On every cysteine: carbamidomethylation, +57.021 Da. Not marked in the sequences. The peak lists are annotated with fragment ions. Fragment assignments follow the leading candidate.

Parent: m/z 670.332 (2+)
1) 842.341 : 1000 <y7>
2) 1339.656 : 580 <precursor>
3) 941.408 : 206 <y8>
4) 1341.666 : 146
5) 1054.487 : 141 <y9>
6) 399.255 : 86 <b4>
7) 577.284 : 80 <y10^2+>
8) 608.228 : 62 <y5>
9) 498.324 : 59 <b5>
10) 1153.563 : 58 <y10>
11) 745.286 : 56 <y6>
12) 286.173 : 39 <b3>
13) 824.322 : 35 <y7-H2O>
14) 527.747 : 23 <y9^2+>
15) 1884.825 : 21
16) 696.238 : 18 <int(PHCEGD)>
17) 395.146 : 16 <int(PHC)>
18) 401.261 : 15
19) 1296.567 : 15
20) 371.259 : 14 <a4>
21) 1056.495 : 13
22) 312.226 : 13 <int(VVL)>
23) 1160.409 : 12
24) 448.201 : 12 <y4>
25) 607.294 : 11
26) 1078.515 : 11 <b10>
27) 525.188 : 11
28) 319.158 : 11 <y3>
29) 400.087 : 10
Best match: SVVLVPHCEGDK [0.99]
Elemental formula: C57H94N16O19S
Calculated mass: 1338.6602 Da
Bonds covered: 9 of 11
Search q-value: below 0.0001
Source protein: proline--tRNA ligase (PDIGIT_LOCUS1736, A0A9W4XHH2)
Protein's organism: Periconia digitata
Observed mass: 1338.649 Da
Order taken from the database: S1-V2, D11-K12

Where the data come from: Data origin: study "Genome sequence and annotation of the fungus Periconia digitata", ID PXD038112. Sample from Periconia digitata. Sample conditions: strain: Y3 (CNCM I-4278); material: mycelium. Enzymatic digestion was performed using trypsin. Spectra from timsTOF Pro.